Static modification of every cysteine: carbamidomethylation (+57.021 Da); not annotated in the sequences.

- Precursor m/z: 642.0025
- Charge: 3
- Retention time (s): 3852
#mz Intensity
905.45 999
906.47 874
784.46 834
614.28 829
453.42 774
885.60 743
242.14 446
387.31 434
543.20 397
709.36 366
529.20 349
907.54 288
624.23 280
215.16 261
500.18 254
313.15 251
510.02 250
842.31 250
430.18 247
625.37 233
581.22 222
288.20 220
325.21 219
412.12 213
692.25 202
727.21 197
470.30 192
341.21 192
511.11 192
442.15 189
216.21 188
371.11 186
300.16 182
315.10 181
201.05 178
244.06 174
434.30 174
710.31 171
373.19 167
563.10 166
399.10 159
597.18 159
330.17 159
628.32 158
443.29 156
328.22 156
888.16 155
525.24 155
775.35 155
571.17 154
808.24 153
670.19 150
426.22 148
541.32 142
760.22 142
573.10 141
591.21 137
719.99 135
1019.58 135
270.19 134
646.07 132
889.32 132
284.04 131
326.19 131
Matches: {"TIDFGGWELPVQFSSIK": "99%"}
PTMs: none | Formula: C91H134N20O26 | Monoisotopic mass: 1922.9778 Da | Precursor mass error: +4.1 ppm | Share of listed intensity explained: 22% | Backbone bonds with an ion: 7 of 16 | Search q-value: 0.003 | Source protein: Aminomethyltransferase (gcvT, P54378) | Protein positions: 18-34 | Species: Bacillus subtilis
Peak annotations:
  215.16 b2
  242.14 y2-H2O
  330.17 b3
  434.30 y4
  453.42 y8(2+)
  581.22 y5
  591.21 b6
  709.36 y6
  710.31 y6 13C
  905.45 y8

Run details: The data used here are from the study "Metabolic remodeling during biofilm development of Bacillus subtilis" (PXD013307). Sampled organism(s): Bacillus subtilis subsp. subtilis NCIB 3610 = ATCC 6051 = DSM 10. Experimental condition: strain: NCIB 3610; material: pellicle biofilm cells; time: 32 h. Proteolysis was carried out with trypsin. Peptide fragmentation: HCD. The fragment scans are low resolution (about ±0.5 m/z).